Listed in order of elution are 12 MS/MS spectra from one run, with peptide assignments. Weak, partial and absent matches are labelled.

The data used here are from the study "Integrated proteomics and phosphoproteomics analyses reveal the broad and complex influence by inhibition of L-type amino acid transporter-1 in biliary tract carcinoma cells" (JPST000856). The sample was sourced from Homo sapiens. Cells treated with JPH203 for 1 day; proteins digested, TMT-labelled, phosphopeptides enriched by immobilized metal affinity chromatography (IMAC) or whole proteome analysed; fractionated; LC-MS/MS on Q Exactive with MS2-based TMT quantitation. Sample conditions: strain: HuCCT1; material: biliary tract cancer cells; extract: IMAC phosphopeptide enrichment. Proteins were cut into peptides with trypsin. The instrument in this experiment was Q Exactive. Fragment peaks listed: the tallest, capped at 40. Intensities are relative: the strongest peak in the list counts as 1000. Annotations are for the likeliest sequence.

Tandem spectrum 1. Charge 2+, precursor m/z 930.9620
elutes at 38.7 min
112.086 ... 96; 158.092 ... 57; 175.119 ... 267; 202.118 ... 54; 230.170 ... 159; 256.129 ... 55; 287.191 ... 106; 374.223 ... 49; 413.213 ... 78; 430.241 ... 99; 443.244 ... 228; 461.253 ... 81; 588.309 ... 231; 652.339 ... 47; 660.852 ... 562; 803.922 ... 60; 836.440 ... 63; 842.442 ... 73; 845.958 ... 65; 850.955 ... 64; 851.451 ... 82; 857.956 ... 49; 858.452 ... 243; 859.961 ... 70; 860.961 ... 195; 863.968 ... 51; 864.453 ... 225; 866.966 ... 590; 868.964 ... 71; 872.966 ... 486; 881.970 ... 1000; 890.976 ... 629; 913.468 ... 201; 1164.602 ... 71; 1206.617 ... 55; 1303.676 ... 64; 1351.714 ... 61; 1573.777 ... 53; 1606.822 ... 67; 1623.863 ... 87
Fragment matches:
175.119  y1 +R
430.241  y4 +PAS
588.309  y6 +GT
913.468  y9 +PVE
660.852  y13^2
287.191  b1 +(+229.16)-G
374.223  b2 +S
158.092  y1-17
413.213  y4-17
1206.617  y12-17
1303.676  y13-17
652.339  y13-17^2
443.244  b3-98
881.970  precursor-98^2
256.129  int. GTP
112.086  immonium R-17
230.170  tag ion
Call: (+229.16)-GSS(+79.97)PGPRPVEGTPASR - 90%
Mods: a TMT 6/10/11-plex tag on the N-terminus and phosphorylation on S3
Molecular formula: C72[13C]4H127N23[15N]O28P
Monoisotopic mass: 1859.9094 Da
Share of listed intensity explained: 49%
Order taken from the database: P4-R7, P8-E10, G11-T12, P13-S15

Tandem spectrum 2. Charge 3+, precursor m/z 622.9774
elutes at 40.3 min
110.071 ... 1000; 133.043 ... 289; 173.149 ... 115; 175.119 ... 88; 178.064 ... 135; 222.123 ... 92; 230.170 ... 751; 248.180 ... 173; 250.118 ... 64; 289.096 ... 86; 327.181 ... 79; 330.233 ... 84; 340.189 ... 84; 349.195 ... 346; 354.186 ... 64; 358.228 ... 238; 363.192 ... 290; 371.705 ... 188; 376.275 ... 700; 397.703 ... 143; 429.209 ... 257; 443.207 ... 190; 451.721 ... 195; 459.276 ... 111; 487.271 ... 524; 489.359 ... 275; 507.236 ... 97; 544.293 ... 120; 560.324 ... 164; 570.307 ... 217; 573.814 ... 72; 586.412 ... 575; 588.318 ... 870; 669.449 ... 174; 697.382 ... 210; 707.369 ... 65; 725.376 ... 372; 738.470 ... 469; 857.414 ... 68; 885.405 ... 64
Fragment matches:
376.275  y1 +K(+229.16)
489.359  y2 +L
586.412  y3 +P
358.228  b1 +(+229.16)-Q
487.271  b2 +E
588.318  b3 +T
725.376  b4 +H
363.192  b4^2
885.405  b5 +C(+57.02)
443.207  b5^2
507.236  b6^2 +Q
669.449  y4-98
570.307  b3-18
707.369  b4-18
354.186  b4-18^2
330.233  a1
459.276  a2
560.324  a3
697.382  a4
857.414  a5
289.096  int. C(+57.02)Q
110.071  immonium H
133.043  immonium C(cam)
230.170  tag ion
Call: (+229.16)-QETHC(+57.02)QST(+79.97)PLK(+229.16) - 90%; alternatively (+229.16)-QETHC(+57.02)QS(+79.97)TPLK(+229.16) - 10%
Mods: a TMT 6/10/11-plex tag on the N-terminus, carbamidomethylation on C5, phosphorylation on T8 and a TMT 6/10/11-plex tag on K11
Molecular formula: C70[13C]8H130N19[15N]2O27PS
Monoisotopic mass: 1865.9112 Da
Share of listed intensity explained: 74%
Order taken from the database: S7-T8

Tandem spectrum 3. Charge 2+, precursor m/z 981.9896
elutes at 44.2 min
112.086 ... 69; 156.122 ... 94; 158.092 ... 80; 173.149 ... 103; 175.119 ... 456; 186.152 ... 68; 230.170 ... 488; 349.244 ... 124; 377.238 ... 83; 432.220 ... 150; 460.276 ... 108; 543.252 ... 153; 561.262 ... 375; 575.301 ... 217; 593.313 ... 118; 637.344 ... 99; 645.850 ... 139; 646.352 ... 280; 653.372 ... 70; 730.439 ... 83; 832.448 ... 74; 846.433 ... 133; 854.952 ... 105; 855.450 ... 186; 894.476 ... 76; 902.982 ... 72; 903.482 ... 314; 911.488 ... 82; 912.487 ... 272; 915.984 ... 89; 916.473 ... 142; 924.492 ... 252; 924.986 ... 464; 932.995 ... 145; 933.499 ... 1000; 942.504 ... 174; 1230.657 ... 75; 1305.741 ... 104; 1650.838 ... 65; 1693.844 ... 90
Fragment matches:
175.119  y1 +R
432.220  y3 +QE
561.262  y4 +E
645.850  y8^2
377.238  b1 +(+229.16)-F
158.092  y1-17
543.252  y4-18
460.276  b2-98
575.301  b3-98
832.448  b5-98
349.244  a1
932.995  precursor-98^2
730.439  int. DTRK(+229.16)
112.086  immonium R-17
230.170  tag ion
Call: (+229.16)-FT(+79.97)DTRK(+229.16)DEQER - 75%; alternatively (+229.16)-FTDT(+79.97)RK(+229.16)DEQER - 20%

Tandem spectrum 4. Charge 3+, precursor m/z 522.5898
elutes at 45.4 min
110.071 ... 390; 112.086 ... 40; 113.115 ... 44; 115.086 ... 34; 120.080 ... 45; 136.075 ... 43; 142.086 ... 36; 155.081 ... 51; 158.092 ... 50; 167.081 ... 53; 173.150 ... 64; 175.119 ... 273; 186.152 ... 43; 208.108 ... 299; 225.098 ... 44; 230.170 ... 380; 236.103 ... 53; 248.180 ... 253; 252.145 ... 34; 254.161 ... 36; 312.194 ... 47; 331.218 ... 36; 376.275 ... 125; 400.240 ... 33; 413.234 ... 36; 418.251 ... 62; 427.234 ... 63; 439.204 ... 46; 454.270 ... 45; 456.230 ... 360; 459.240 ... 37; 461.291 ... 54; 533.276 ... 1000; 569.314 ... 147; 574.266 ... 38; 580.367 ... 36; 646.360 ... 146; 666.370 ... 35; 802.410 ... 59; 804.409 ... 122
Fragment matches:
175.119  y1 +R
456.230  y4 +GSH
569.314  y5 +I
666.370  y6 +P
331.218  b1 +(+229.16)-T
418.251  b2 +S
533.276  b3 +D
646.360  b4 +I
158.092  y1-17
439.204  y4-17
400.240  b2-18
802.410  b6-98
225.098  int. SH
110.071  immonium H
112.086  immonium R-17
230.170  tag ion
Call: (+229.16)-TSDISS(+79.97)PIGSHR - 85%; alternatively (+229.16)-TSDIS(+79.97)SPIGSHR - 15%
Mods: a TMT 6/10/11-plex tag on the N-terminus and phosphorylation on S6
Molecular formula: C59[13C]4H106N18[15N]O25P
Monoisotopic mass: 1564.7449 Da
Share of listed intensity explained: 65%
Order taken from the database: S5-S6, G9-H11

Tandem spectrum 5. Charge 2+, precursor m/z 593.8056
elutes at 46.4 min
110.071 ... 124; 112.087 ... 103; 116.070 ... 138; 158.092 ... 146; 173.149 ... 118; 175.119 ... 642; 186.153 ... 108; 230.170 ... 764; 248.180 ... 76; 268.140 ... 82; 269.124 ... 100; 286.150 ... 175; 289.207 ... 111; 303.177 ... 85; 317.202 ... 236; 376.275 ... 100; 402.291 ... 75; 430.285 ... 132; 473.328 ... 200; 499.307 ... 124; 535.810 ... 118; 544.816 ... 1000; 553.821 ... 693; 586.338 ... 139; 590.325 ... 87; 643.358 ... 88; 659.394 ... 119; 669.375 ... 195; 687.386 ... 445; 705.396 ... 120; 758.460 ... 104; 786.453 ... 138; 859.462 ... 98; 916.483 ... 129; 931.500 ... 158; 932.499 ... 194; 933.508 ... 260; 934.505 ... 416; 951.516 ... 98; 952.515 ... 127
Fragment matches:
175.119  y1 +R
303.177  y2 +Q
590.325  y5 +STV
317.202  b1 +(+229.16)-S
430.285  b2 +I
158.092  y1-17
286.150  y2-17
499.307  b3-98
586.338  b4-98
687.386  b5-98
786.453  b6-98
289.207  a1
402.291  a2
544.816  precursor-98^2
112.087  immonium R-17
230.170  tag ion
Call: (+229.16)-SIS(+79.97)STVQR - 95%
Mods: a TMT 6/10/11-plex tag on the N-terminus and phosphorylation on S3
Molecular formula: C43[13C]4H85N13[15N]O19P
Monoisotopic mass: 1185.5958 Da
Share of listed intensity explained: 53%
Order taken from the database: S4-V6

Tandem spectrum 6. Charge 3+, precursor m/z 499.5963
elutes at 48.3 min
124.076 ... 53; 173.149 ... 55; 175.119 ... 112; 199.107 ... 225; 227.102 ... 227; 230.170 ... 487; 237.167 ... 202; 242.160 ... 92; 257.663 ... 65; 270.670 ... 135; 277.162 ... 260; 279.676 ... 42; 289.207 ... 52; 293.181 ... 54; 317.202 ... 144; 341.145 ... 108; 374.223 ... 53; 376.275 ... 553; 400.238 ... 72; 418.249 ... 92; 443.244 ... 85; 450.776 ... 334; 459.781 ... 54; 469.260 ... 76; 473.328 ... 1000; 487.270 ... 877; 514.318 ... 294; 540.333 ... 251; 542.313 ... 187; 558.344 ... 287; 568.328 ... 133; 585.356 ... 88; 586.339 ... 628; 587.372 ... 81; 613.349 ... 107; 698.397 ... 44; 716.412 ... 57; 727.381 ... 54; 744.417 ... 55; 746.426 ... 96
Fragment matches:
376.275  y1 +K(+229.16)
473.328  y2 +P
237.167  y2^2
587.372  y3 +N
716.412  y4 +E
317.202  b1 +(+229.16)-S
418.249  b2 +T
698.397  y4-18
400.238  b2-18
487.270  b3-98
586.339  b4-98
289.207  a1
199.107  int. PE-28
227.102  int. PE
341.145  int. PEN
230.170  tag ion
Call: (+229.16)-STS(+79.97)VPENPK(+229.16) - 98%
Mods: a TMT 6/10/11-plex tag on the N-terminus, phosphorylation on S3 and a TMT 6/10/11-plex tag on K9
Molecular formula: C56[13C]8H108N13[15N]2O23P
Monoisotopic mass: 1495.7689 Da
Share of listed intensity explained: 62%
Order taken from the database: S3-P5

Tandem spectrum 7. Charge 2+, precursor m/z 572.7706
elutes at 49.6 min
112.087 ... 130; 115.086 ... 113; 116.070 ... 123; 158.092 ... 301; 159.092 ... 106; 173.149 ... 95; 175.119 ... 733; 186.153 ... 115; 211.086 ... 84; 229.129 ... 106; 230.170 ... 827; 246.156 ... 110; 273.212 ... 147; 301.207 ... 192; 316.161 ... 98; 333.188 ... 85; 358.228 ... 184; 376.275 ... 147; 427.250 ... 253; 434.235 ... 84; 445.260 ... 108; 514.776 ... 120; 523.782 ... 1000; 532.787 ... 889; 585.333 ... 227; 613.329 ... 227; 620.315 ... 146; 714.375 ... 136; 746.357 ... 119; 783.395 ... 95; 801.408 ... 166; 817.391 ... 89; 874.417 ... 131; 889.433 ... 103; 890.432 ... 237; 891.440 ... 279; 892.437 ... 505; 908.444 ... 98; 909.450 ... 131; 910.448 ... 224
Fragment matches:
175.119  y1 +R
246.156  y2 +A
333.188  y3 +S
434.235  y4 +T
620.315  y5 +W
301.207  b1 +(+229.16)-A
358.228  b2 +G
158.092  y1-17
229.129  y2-17
316.161  y3-17
746.357  y7-98
427.250  b3-98
613.329  b4-98
714.375  b5-98
801.408  b6-98
273.212  a1
523.782  precursor-98^2
112.087  immonium R-17
159.092  immonium W
230.170  tag ion
Call: (+229.16)-AGS(+79.97)WTSAR - 99%
Mods: a TMT 6/10/11-plex tag on the N-terminus and phosphorylation on S3
Molecular formula: C43[13C]4H75N13[15N]O17P
Monoisotopic mass: 1143.5277 Da
Share of listed intensity explained: 57%
Order taken from the database: none

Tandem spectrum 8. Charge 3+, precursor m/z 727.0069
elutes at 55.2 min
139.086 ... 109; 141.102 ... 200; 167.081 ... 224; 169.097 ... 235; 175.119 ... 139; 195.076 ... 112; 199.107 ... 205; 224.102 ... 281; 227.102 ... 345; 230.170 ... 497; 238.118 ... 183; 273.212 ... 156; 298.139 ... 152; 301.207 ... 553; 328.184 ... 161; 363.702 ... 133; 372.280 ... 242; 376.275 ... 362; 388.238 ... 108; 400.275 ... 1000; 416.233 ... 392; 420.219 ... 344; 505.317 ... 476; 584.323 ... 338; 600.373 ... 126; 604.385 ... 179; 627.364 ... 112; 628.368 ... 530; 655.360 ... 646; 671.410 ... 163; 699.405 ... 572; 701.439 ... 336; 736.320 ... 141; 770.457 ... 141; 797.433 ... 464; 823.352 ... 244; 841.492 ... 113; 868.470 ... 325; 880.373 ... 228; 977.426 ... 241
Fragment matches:
175.119  y1 +R
420.219  y4 +SSA
736.320  y7 +SND
823.352  y8 +S
880.373  y9 +G
977.426  y10 +P
301.207  b1 +(+229.16)-A
400.275  b2 +V
628.368  b4 +PM
699.405  b5 +A
273.212  a1
372.280  a2
600.373  a4
671.410  a5
230.170  tag ion
Call: (+229.16)-AVPMAPAPAS(+79.97)PGSSNDSSAR - 99%
Mods: a TMT 6/10/11-plex tag on the N-terminus and phosphorylation on S10
Molecular formula: C84[13C]4H145N25[15N]O34PS
Monoisotopic mass: 2177.9979 Da
Share of listed intensity explained: 45%
Order taken from the database: P3-M4, P6-S10, S14-D16, S17-A19

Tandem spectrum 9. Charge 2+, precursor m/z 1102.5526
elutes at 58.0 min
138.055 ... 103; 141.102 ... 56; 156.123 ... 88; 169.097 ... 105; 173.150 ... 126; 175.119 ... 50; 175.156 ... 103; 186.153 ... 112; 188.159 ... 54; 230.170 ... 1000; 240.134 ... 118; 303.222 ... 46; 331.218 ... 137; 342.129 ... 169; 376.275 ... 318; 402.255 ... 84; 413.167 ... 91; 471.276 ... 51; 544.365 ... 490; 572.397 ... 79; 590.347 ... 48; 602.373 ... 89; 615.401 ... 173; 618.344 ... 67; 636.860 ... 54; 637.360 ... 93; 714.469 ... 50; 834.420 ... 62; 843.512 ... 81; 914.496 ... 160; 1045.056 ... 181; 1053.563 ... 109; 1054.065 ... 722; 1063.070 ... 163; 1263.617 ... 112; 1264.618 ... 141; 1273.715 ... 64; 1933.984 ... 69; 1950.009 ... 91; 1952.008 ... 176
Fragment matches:
376.275  y1 +K(+229.16)
544.365  y3 +PA
615.401  y4 +A
714.469  y5 +V
843.512  y6 +E
636.860  y10^2
331.218  b1 +(+229.16)-T
402.255  b2 +A
471.276  b3-98
618.344  b4-98
834.420  b6-98
1263.617  b10-98
303.222  a1
1053.563  precursor-98^2
240.134  int. APA
230.170  tag ion
1264.618  b10-98 13C
Call: (+229.16)-TAS(+79.97)FSESRADEVAPAK(+229.16) - 90%; alternatively (+229.16)-TASFS(+79.97)ESRADEVAPAK(+229.16) - 10%
Mods: a TMT 6/10/11-plex tag on the N-terminus, phosphorylation on S3 and a TMT 6/10/11-plex tag on K16
Molecular formula: C86[13C]8H153N22[15N]2O34P
Monoisotopic mass: 2203.0928 Da
Share of listed intensity explained: 51%
Order taken from the database: S3-E6, S7-D10, P14-A15

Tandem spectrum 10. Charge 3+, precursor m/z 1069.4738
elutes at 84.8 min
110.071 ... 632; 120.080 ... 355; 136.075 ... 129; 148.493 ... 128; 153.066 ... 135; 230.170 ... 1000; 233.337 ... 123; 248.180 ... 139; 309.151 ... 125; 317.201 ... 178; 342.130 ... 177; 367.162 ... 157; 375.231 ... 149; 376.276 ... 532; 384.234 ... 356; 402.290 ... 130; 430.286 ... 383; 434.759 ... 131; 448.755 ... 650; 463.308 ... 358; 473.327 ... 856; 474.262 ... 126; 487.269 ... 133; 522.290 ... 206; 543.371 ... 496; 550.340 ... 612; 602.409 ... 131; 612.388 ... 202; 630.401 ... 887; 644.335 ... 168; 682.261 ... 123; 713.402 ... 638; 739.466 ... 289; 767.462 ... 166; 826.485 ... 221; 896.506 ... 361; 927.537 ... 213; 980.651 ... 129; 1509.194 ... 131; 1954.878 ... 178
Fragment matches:
376.276  y1 +K(+229.16)
463.308  y2 +S
550.340  y3 +S
713.402  y4 +Y
826.485  y5 +L
927.537  y6 +T
317.201  b1 +(+229.16)-S
430.286  b2 +L
543.371  b3 +L
630.401  b4 +S
767.462  b5 +H
384.234  b5^2
896.506  b6 +E
448.755  b6^2
522.290  b7^2 +F
612.388  b4-18
375.231  b5-18^2
402.290  a2
602.409  a4
739.466  a5
110.071  immonium H
120.080  immonium F
136.075  immonium Y
230.170  tag ion
Call: (+229.16)-SLLSHEFQDET(+79.97)DT(+79.97)EEETLYSSK(+229.16) - 90%
Mods: a TMT 6/10/11-plex tag on the N-terminus, phosphorylation on T11, phosphorylation on T13 and a TMT 6/10/11-plex tag on K22
Molecular formula: C126[13C]8H208N28[15N]2O56P2
Monoisotopic mass: 3205.4035 Da
Share of listed intensity explained: 76%
Order taken from the database: Q8-E16

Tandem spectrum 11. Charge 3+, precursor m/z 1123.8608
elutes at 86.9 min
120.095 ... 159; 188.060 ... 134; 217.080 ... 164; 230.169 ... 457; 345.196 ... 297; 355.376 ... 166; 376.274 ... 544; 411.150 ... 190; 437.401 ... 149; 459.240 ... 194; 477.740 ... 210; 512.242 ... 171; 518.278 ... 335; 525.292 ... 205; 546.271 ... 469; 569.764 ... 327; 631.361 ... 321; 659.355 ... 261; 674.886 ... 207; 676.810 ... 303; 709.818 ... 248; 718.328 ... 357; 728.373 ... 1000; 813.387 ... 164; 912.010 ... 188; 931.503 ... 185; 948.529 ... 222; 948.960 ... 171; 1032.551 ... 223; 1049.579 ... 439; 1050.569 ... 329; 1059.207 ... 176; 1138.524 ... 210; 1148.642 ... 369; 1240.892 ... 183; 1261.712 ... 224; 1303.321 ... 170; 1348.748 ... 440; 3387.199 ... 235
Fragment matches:
376.274  y1 +K(+229.16)
948.529  y6
1049.579  y7 +T
525.292  y7^2
1148.642  y8 +V
1261.712  y9 +L
631.361  y9^2
1348.748  y10 +S
674.886  y10^2
345.196  b1 +(+229.16)-D
459.240  b2 +N
546.271  b3 +S
659.355  b4 +I
931.503  y6-17
1032.551  y7-17
728.373  b5-98
518.278  a3
217.080  int. DT
230.169  tag ion
Call: (+229.16)-DNSIS(+79.97)PES(+79.97)DVDTASTISLVTGETERK(+229.16) - 30%; alternatively (+229.16)-DNSIS(+79.97)PESDVDTAS(+79.97)TISLVTGETERK(+229.16) - 25%; alternatively (+229.16)-DNSIS(+79.97)PESDVDT(+79.97)ASTISLVTGETERK(+229.16) - 20%; alternatively (+229.16)-DNSIS(+79.97)PESDVDTAST(+79.97)ISLVTGETERK(+229.16) - 10%

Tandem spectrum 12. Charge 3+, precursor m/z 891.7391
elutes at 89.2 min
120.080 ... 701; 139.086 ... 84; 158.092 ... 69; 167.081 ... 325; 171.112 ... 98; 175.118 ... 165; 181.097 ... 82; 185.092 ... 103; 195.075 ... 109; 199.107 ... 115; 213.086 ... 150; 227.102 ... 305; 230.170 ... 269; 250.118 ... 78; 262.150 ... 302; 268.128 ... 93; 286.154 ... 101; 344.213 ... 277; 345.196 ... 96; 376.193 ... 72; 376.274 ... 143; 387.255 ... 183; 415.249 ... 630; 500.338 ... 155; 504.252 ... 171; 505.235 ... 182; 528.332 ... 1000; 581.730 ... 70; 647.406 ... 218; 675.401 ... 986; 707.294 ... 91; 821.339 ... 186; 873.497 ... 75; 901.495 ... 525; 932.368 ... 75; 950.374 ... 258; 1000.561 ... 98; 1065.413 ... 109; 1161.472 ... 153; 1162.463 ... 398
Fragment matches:
175.118  y1 +R
262.150  y2 +S
376.193  y3 +N
504.252  y4 +Q
1161.472  y10
344.213  b1 +(+229.16)-N
415.249  b2 +A
528.332  b3 +L
675.401  b4 +F
901.495  b6 +PE
1000.561  b7 +V
158.092  y1-17
932.368  y8-17
387.255  a2
500.338  a3
647.406  a4
873.497  a6
171.112  int. PT-28
181.097  int. PT-18
185.092  int. PD-28
199.107  int. PT
213.086  int. PD
227.102  int. PE
120.080  immonium F
230.170  tag ion
Call: (+229.16)-NALFPEVFS(+79.97)PTPDENSDQNSR - 55%; alternatively (+229.16)-NALFPEVFSPT(+79.97)PDENSDQNSR - 45%